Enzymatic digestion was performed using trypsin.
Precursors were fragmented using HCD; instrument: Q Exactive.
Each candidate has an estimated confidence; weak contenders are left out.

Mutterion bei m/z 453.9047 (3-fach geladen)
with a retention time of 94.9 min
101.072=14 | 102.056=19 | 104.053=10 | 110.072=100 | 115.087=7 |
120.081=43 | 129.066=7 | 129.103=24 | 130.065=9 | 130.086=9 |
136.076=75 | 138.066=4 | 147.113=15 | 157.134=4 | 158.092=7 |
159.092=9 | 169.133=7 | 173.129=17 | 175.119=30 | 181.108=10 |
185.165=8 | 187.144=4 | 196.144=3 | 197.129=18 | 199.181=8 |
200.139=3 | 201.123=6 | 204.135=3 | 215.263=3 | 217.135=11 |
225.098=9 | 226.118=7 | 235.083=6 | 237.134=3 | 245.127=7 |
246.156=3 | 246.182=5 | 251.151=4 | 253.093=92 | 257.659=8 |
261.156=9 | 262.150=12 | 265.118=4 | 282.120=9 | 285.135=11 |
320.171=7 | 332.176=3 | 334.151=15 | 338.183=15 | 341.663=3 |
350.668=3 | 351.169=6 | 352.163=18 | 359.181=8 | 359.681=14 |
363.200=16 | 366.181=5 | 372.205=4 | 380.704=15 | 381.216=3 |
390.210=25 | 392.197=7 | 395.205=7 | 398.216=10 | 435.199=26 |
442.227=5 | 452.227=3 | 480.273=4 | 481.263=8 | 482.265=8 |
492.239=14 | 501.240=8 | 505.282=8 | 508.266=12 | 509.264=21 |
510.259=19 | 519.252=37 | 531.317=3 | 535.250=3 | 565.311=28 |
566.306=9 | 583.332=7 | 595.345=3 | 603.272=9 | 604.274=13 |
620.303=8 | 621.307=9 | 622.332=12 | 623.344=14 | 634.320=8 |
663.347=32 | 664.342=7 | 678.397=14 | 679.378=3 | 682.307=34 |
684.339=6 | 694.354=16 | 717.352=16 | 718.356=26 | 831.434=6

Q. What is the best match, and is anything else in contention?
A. SHGLLGLYEQSR
Posterior probability: 0.99
Competing matches: n/a

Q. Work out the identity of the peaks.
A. 175.12 = y_1, 262.15 = y_2, 390.21 = y_3, 519.25 = y_4, 682.31 = y_5, 341.66 = y_5²⁺, 225.10 = b_2, 282.12 = b_3, 395.21 = b_4, 565.31 = b_6, 678.40 = b_7, 158.09 = y_1-NH3, 245.13 = y_2-NH3, 501.24 = y_4-H2O, 101.07 = imm. Q, 102.06 = imm. E, 110.07 = imm. H, 136.08 = imm. Y

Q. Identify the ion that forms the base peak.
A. You are looking at imm. H at m/z 110.072, which corresponds to the immonium ion of histidine.

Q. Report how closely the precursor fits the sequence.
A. Compared with the calculated m/z (453.9054), the error amounts to -1.5 ppm.

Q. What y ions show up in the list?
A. y1, y2, y3, y4 and y5.

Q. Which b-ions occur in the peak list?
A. b2, b3, b4, b6 and b7.